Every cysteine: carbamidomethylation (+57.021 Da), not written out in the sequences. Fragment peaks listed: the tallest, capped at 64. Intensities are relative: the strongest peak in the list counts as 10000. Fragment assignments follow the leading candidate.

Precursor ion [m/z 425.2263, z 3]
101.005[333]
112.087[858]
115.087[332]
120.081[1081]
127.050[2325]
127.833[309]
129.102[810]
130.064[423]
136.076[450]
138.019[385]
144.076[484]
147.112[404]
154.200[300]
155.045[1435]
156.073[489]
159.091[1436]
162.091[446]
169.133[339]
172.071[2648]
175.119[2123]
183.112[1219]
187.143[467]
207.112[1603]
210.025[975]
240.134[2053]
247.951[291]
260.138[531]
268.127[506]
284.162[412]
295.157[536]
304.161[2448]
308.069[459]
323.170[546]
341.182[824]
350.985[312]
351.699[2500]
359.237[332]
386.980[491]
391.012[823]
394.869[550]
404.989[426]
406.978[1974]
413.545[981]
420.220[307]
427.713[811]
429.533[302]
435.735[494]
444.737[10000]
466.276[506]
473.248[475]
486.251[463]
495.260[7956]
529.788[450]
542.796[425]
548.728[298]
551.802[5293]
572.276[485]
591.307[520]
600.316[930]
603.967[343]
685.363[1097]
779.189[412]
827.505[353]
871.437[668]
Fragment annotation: imm. R-NH3 112.087; a2+ 144.076; b2-NH3+ 155.045; imm. W 159.091; b2+ 172.071; y1+ 175.119; b3-NH3+ 268.127; y4++ 295.157; y2+ 304.161; y5++ 351.699; y6-H2O++ 435.735; y6++ 444.737; y7-H2O++ 486.251; y7++ 495.260; y8-H2O++ 542.796; y8++ 551.802; b5+ 572.276; y9-NH3++ 600.316; b6+ 685.363; y6-NH3+ 871.437
Putative peptide: GNLTWLREER
Conf.: secure
Mods: none | Calculated monoisotopic mass: 1272.6575 Da | Backbone bonds with an ion: 7 of 9 | Residues the ladder does not order: G1-N2, R7-E8

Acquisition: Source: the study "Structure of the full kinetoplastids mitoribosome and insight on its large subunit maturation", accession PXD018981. The study's record names Leishmania tarentolae and Trypanosoma cruzi cruzi. The digesting enzyme was trypsin. Instrument for these spectra: Q Exactive.